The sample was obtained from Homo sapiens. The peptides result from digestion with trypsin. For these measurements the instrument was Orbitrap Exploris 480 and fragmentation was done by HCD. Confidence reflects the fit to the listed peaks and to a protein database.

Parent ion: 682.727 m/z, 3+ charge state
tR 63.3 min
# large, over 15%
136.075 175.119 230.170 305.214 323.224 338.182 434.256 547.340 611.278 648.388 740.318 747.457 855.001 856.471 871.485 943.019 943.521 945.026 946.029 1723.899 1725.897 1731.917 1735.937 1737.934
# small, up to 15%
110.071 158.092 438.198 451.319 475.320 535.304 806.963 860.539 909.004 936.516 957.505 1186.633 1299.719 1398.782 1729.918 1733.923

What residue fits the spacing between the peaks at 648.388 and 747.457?
For a gap of 99.069, the match is valine (V), with residue mass 99.068.

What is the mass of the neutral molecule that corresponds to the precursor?
It comes to 2045.159 Da, via (m/z − 1.00728) × 3.

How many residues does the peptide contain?
The peptide is 12 residues long.

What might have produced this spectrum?
[+304.2071]-ETIVLK[+304.2071]E[+14.0157]GSEYR
Confidence: high

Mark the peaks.
mz,ion
175.119,y1
338.182,y2
611.278,y5
1186.633,y7
1299.719,y8
1398.782,y9
806.963,y11(2+)
434.256,b1
535.304,b2
648.388,b3
747.457,b4
860.539,b5
855.001,b10(2+)
158.092,y1-NH3
136.075,Y immonium
305.214,whole tag